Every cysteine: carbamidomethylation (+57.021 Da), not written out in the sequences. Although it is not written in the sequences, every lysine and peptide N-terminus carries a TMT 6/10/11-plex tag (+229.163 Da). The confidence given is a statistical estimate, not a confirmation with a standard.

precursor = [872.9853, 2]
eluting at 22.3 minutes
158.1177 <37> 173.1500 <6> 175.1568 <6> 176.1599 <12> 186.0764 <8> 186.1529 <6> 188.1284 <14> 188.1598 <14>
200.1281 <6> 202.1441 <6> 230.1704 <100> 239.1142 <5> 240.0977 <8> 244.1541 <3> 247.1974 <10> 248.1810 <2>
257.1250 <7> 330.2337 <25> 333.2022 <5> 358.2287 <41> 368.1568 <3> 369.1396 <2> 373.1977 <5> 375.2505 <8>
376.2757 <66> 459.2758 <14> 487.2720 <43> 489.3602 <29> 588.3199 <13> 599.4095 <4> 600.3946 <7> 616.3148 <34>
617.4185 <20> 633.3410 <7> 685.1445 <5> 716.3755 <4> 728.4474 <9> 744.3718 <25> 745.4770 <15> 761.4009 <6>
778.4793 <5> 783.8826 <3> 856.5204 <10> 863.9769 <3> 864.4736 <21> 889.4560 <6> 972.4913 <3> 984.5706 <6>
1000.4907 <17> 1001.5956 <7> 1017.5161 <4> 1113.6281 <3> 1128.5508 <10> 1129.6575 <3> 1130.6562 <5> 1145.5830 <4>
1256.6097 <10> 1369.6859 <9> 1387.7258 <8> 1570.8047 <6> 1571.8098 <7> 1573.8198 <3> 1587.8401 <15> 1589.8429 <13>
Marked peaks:
230.17	intact tag
376.28	y1
487.27	b2
358.23	b1
616.31	b3
489.36	y2
744.37	b4
330.23	a1
864.47	p-NH3²⁺
617.42	y3
1000.49	b6
745.48	y4
459.28	a2
588.32	a3
1256.61	b8
1128.55	b7
1369.69	b9
728.45	y4-NH3
600.39	y3-NH3
257.13	int(QQ)
1001.60	y6
984.57	y6-NH3
599.41	y3-H2O
716.38	a4
972.49	a6
1129.66	y7
863.98	p-H2O²⁺
Top hit: QEEQQQQQLK, 99%
Monoisotopic mass: 1743.9521 Da; Share of listed intensity explained: 66%; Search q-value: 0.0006; Protein: Leiomodin-3 (Lmod3, E9QA62); Measured neutral mass: 1743.956 Da

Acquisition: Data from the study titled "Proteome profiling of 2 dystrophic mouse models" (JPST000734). Sample organism: Mus musculus. The sample: strain: C57BL/6 background; material: tibialis anterior muscle; health: mixed: healthy and Duchenne muscular dystrophy models; time: 16 weeks of age; multiplexed genotypes: wild type, mdx, mdx52 (3 mice each); fraction: IEF fraction 46. Proteins were subjected to digestion with trypsin. Mass spectrometer: Q Exactive. Fragmentation method: HCD.